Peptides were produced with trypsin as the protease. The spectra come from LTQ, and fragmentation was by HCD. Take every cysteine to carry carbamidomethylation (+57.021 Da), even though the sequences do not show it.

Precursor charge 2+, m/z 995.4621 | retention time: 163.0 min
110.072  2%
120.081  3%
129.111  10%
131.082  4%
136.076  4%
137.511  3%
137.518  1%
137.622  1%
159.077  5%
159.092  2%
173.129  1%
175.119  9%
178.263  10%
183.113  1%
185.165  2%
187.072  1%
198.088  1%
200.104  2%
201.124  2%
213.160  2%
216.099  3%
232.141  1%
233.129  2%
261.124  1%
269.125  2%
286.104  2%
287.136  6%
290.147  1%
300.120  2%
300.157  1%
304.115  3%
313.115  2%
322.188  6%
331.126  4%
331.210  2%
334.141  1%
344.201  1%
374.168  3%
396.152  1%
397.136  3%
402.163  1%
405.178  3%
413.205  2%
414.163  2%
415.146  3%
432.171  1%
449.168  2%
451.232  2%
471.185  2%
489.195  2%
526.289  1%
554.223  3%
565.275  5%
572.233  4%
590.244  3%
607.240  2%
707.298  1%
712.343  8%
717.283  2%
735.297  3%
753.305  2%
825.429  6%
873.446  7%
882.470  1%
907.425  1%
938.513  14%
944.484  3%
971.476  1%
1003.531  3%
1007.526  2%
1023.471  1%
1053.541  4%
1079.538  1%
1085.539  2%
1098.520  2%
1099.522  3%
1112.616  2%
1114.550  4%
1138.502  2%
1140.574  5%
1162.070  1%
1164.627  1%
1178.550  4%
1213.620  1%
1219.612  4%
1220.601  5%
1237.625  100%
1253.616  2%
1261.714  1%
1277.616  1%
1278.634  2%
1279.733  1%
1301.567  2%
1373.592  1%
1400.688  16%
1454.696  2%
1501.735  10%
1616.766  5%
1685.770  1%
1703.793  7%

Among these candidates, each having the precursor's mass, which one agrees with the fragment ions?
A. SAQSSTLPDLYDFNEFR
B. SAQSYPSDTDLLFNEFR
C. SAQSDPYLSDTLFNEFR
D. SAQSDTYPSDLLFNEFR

Option D.

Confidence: secure
Peak identities: [(175.119, "y1"), (322.188, "y2"), (451.232, "y3"), (565.275, "y4"), (712.343, "y5"), (825.429, "y6"), (938.513, "y7"), (1053.541, "y8"), (1140.574, "y9"), (1237.625, "y10"), (1400.688, "y11"), (1501.735, "y12"), (1616.766, "y13"), (1703.793, "y14"), (159.077, "b2"), (287.136, "b3"), (374.168, "b4"), (489.195, "b5"), (590.244, "b6"), (753.305, "b7"), (1219.612, "y10-H2O"), (1220.601, "y10-NH3"), (907.425, "y15-H2O(2+)"), (269.125, "b3-H2O"), (471.185, "b5-H2O"), (572.233, "b6-H2O"), (735.297, "b7-H2O"), (131.082, "a2"), (198.088, "internal QS-H2O"), (200.104, "internal AQ"), (216.099, "internal QS"), (233.129, "internal YP-CO"), (261.124, "internal YP"), (286.104, "internal SDT-H2O"), (300.120, "internal PSD"), (304.115, "internal SDT"), (313.115, "internal QSD-H2O"), (331.126, "internal QSD"), (402.163, "internal AQSD"), (413.205, "internal PSDL"), (432.171, "internal QSDT"), (526.289, "internal PSDLL"), (120.081, "F immonium"), (136.076, "Y immonium")]